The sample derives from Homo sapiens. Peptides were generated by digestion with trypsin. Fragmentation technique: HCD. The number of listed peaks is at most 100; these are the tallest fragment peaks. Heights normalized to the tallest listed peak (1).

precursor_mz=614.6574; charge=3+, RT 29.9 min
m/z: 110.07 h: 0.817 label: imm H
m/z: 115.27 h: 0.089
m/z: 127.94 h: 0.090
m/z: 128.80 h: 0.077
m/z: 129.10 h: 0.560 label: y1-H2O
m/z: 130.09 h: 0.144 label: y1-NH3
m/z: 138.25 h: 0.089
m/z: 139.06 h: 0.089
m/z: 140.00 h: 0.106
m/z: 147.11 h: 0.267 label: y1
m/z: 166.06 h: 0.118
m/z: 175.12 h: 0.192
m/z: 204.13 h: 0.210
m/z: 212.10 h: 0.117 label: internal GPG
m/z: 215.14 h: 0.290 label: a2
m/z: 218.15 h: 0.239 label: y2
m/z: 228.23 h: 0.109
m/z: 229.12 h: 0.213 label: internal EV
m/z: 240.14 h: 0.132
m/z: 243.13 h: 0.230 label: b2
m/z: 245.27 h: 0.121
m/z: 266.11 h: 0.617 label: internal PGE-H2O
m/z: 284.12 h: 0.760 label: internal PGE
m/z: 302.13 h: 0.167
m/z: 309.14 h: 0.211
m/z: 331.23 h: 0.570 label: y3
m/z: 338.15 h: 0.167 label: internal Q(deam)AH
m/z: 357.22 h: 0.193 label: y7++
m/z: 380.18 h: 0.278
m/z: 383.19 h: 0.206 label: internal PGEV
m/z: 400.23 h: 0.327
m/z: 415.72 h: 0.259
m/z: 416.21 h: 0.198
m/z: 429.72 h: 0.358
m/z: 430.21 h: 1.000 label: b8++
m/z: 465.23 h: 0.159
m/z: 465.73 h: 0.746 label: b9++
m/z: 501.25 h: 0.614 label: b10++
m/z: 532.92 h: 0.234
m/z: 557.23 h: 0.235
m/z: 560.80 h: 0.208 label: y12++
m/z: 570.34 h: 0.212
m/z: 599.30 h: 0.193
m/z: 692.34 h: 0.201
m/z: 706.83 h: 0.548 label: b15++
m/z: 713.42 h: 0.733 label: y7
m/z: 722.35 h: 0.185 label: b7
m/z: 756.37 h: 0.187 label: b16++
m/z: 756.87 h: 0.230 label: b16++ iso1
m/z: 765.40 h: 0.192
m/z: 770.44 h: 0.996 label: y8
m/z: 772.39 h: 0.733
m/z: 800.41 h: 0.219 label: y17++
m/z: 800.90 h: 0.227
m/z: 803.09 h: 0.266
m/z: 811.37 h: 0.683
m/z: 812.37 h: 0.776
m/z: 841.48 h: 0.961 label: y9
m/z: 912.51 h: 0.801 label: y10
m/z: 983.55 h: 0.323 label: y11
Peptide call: LQ(deam)AHEAAHAAAGPGEVLAK
Chance of being right: 99%
Alternative assignments: none in contention
Elemental formula: C80H128N24O26 | Calculated monoisotopic mass: 1840.9432 Da | Precursor error: +3.9 ppm | Backbone bonds with an ion: 11 of 18 | From protein: Zinc finger protein 574 (ZNF574, Q6ZN55) | Protein positions: 682-700 | Species: Homo sapiens | Neutral mass: 1840.950 Da | Residues whose order the peaks leave open: L1-Q2, A3-A7, P13-E15